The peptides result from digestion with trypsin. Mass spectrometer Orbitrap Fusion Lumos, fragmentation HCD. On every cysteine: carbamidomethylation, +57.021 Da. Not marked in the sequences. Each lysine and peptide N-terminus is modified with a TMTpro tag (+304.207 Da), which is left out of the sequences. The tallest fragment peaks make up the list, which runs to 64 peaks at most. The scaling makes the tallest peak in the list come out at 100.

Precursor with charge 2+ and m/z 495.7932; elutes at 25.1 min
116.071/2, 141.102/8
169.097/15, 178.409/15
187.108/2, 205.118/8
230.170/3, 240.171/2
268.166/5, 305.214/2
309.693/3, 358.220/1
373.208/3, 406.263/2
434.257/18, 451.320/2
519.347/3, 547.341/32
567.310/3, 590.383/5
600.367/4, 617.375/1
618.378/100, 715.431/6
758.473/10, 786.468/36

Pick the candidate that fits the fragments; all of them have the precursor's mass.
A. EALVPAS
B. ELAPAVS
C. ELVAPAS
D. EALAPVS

(B)
Matched fragment ions of the b and y series: 3 for A, 7 for B, 2 for C and 5 for D.

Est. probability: 98%
What each peak is: 618.38 [b(3)], 786.47 [b(5)], 547.34 [b(2)], 434.26 [b(1)], 169.10 [internal AP], 758.47 [a(5)], 141.10 [internal AP-CO], 205.12 [y(2)], 715.43 [b(4)], 590.38 [a(3)], 268.17 [internal PAV], 600.37 [b(3)-H2O], 519.35 [a(2)], 373.21 [y(4)], 305.21 [cleaved tag], 187.11 [y(2)-H2O], 406.26 [a(1)]